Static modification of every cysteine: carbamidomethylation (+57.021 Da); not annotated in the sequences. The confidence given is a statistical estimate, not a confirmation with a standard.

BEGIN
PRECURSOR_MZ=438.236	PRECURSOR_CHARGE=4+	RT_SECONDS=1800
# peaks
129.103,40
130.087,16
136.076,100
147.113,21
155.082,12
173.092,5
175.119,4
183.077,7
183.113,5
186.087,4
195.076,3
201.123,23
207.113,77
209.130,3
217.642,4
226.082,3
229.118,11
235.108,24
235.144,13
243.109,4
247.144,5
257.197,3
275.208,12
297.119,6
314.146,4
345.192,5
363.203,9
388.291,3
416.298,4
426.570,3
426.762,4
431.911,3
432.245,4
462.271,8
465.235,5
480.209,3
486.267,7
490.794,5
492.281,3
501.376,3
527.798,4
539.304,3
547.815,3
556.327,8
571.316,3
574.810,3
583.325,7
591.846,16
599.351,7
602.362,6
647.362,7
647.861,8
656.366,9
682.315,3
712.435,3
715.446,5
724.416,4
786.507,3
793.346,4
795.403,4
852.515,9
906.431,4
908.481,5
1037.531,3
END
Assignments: -
Peptide call: no confident match
Measured neutral mass: 1748.915 Da

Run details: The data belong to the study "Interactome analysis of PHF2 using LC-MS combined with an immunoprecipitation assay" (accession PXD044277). Sample from Homo sapiens. Conditions of this sample: strain: HepG2; material: cells; genotype: overexpression of Flag/SBP-tagged PHF2; extract: streptavidin affinity pull-down; treatment: bait: Flag/SBP-PHF2. Proteolysis was carried out with trypsin. The spectra come from Q Exactive, and fragmentation was by HCD.